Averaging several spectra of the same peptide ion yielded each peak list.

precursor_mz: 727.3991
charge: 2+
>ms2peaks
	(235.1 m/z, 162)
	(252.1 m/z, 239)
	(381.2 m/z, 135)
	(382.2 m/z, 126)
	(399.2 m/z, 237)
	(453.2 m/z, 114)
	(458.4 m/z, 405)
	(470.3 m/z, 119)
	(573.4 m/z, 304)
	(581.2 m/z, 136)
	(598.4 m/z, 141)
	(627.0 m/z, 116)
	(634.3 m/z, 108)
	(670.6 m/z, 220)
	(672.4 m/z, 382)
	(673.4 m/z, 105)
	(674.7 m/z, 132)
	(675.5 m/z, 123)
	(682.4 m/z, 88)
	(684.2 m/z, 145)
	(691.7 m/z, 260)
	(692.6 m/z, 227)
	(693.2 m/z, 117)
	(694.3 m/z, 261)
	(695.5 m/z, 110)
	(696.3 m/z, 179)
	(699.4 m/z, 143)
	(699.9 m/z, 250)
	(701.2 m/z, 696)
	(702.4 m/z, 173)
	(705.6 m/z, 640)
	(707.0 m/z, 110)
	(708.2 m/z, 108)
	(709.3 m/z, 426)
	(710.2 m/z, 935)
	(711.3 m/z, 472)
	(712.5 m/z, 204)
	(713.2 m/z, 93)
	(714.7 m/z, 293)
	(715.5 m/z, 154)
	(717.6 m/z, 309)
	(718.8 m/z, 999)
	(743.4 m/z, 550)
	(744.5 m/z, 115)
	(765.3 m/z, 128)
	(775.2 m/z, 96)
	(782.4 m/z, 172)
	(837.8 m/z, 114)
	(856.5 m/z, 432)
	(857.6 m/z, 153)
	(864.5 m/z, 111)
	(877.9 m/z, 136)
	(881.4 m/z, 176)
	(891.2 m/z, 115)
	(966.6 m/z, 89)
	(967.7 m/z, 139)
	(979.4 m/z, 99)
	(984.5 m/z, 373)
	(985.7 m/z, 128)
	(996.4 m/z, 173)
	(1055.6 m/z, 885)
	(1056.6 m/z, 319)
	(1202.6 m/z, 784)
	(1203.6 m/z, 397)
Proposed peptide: NHFAQLAVDAVLR - very high
Modifications: none
Backbone bonds with an ion: 9 of 12
From protein: Probable T-complex protein 1 subunit beta (cct2, Q10147)
Position in protein: 173-185
Order not shown by the fragments: A10-R13
Assigned peaks: 718.8 = precursor-18(2+) | 1055.6 = y10 | 1202.6 = y11 | 743.4 = y7 | 856.5 = y8 | 458.4 = y4 | 1203.6 = y11 iso1 | 672.4 = y6 | 984.5 = y9 | 1056.6 = y10 iso1 | 573.4 = y5 | 694.3 = b6-17 | 252.1 = b2 | 399.2 = b3 | 670.6 = y12(2+) | 881.4 = b8 | 996.4 = b9 | 782.4 = b7 | 235.1 = b2-17 | 857.6 = y8 iso1 | 598.4 = b5 | 581.2 = b5-17 | 381.2 = b3-18 | 765.3 = b7-17 | 470.3 = b4 | 744.5 = y7 iso1 | 453.2 = b4-17 | 864.5 = b8-17 | 673.4 = y6 iso1 | 979.4 = b9-17 | 966.6 = y9-18

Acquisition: organism=Schizosaccharomyces pombe. Precursors were fragmented using CID. Expect fragment mass errors of up to 0.5 m/z.